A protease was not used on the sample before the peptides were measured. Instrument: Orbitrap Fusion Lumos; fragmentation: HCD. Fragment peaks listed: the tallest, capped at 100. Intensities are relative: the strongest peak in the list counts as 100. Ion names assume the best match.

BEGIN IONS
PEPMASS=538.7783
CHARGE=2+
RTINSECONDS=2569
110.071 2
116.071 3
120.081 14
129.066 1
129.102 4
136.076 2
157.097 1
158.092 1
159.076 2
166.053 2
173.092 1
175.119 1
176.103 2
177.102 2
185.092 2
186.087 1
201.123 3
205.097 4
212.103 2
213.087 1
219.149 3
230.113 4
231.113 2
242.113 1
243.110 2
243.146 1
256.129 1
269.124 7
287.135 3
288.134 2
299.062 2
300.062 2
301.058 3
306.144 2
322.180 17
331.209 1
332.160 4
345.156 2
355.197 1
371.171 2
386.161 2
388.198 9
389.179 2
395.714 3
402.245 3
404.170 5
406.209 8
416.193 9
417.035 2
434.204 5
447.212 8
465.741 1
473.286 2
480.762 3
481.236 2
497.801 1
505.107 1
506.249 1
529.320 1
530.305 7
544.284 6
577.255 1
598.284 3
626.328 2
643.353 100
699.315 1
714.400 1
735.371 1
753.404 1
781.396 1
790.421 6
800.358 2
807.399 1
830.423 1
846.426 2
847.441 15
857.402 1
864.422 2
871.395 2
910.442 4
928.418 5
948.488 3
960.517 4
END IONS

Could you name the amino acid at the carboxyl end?
The residue is valine (V).

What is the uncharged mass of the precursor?
Result 1075.542 Da; calc: (m/z − 1.00728) × 2.

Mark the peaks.
331.209	y3 +GRV
402.245	y4 +A
643.353	y7 +PGS
322.180	y7++
790.421	y8 +F
395.714	y8++
847.441	y9 +G
948.488	y10 +T
129.066	b2 +GA
230.113	b3 +T
287.135	b4 +G
434.204	b5 +F
626.328	y7-NH3
465.741	y10-H2O++
212.103	b3-H2O
269.124	b4-H2O
416.193	b5-H2O
406.209	a5
159.076	internal-TG
173.092	internal-AT
177.102	internal-GF-CO
205.097	internal-GF
242.113	internal-PGS
288.134	internal-TGF-H2O
306.144	internal-TGF
389.179	internal-FPGS
120.081	imm(F)

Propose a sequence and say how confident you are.
1) GATGFPGSAGRV (0.99)

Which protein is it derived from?
Collagen alpha-2(V) chain (COL5A2, P05997), residues 906 to 917.

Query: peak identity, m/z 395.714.
What appears at m/z 395.714 is y8++, namely the last 8 residues (FPGSAGRV), charge 2+.

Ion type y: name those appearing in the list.
y3, y4, y7, y8, y9 and y10.